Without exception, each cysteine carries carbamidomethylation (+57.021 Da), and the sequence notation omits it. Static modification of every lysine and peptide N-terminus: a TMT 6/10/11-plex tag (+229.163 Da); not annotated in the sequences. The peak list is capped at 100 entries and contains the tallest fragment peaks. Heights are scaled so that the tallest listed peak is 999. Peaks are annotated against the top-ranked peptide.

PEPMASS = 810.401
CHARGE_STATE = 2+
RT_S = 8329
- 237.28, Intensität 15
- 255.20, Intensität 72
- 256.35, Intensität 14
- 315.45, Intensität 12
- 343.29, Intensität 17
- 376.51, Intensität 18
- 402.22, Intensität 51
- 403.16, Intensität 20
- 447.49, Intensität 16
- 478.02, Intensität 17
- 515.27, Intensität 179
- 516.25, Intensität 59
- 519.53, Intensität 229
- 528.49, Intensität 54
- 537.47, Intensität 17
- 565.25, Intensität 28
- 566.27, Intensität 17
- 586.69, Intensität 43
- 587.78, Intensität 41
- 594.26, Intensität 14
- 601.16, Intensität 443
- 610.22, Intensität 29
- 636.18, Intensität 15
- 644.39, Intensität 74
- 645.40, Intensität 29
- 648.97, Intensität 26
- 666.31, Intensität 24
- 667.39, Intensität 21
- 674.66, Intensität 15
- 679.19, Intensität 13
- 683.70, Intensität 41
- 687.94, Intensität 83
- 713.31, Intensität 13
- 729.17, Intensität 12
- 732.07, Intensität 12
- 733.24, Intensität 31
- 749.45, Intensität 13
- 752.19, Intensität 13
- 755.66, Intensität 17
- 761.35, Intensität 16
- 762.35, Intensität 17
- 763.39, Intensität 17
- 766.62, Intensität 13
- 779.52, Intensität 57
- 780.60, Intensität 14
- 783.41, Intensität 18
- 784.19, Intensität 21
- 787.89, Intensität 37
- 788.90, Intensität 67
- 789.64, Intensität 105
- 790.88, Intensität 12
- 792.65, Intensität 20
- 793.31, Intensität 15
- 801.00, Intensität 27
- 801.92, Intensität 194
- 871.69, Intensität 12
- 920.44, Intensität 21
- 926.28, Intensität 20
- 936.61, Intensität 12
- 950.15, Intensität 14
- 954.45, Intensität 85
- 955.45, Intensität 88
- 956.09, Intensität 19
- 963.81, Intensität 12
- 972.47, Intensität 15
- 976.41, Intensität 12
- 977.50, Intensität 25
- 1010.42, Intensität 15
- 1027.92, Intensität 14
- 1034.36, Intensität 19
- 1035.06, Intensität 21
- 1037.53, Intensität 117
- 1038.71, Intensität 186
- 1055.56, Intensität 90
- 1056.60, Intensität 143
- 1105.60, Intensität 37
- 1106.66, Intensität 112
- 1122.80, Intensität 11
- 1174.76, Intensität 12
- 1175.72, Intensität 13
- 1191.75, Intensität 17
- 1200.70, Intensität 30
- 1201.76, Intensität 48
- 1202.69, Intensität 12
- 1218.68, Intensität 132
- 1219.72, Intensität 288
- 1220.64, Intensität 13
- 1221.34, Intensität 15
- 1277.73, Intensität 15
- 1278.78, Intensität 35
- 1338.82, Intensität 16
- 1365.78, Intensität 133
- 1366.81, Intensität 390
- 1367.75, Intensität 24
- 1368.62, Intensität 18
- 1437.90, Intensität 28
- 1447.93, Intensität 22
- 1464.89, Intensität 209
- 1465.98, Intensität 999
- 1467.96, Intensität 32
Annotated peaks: b10 = 1464.89; b3 = 515.27; b9 = 1365.78; b8 = 1218.68; b7-H2O = 1037.53; b5-H2O = 789.64; b7 = 1055.56; b6 = 954.45; b4 = 644.39; y2 = 255.20; b3 M+1 = 516.25; a5 = 779.52; y3 = 402.22; y8 = 1105.60; b8-H2O = 1200.70; b4 M+1 = 645.40; y4 = 565.25; y5 = 666.31; y3 M+1 = 403.16
Interpretation: IGDEYFTYFVH
Confidence in the match: 0.99
Formula: C76[13C]4H107N14[15N]O21
Explained intensity: 25%
Cleavages seen: 7 of 10
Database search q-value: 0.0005
Protein: T-complex protein 1 subunit gamma (PAPYR_254, A0ABQ8UV95)
Protein positions: 366-376
Termini: one end was not made by the enzyme
Order not fixed by the main ion series: I1-D3, Y5-F6

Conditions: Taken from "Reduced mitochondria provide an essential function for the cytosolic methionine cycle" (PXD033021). Sample species: Paratrimastix pyriformis. Sample details: material: cells; tmt channels: differential centrifugation subcellular fractions (LOPIT). Digested with trypsin. The spectra come from Orbitrap Fusion, and fragmentation was by CID. Fragments were measured at unit resolution, so match them within 0.5 m/z.